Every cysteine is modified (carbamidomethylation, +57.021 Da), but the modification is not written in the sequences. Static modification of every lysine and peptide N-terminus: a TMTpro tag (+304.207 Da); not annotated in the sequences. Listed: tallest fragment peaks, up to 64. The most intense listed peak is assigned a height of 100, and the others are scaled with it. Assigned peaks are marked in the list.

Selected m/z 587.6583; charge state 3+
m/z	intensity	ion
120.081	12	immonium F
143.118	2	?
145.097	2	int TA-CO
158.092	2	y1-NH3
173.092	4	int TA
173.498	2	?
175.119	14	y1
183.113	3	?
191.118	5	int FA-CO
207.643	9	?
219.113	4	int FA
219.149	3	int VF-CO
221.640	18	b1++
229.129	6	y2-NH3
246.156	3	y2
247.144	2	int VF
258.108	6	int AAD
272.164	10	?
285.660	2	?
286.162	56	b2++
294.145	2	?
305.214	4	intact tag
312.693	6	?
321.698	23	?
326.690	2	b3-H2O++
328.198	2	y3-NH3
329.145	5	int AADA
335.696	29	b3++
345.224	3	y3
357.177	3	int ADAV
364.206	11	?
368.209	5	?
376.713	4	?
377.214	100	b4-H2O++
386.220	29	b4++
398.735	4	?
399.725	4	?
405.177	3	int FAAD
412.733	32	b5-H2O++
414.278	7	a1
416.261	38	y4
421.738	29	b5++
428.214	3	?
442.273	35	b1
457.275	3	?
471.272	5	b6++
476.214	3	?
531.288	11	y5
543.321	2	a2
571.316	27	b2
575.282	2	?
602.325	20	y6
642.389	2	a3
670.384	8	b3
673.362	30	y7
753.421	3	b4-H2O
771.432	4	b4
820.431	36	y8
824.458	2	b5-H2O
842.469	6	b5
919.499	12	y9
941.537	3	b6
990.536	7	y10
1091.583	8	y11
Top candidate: HEVTAVFAADAVAR, 99%
PTMs: only the fixed ones
Matched intensity: 87%
Backbone bonds with an ion: 13 of 13
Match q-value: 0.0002
Protein: 2-hydroxyacyl-CoA lyase 2 (Ilvbl, A6K931)
Taxon: Rattus norvegicus
Precursor neutral mass: 1759.953 Da
Stretches of unproven order: none

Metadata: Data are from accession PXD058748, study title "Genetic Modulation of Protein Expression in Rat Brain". The material is from Rattus norvegicus. Sample details: material: whole brain. The enzyme used for digestion was trypsin. Peptides were fragmented with HCD and the spectra were recorded on Orbitrap Fusion.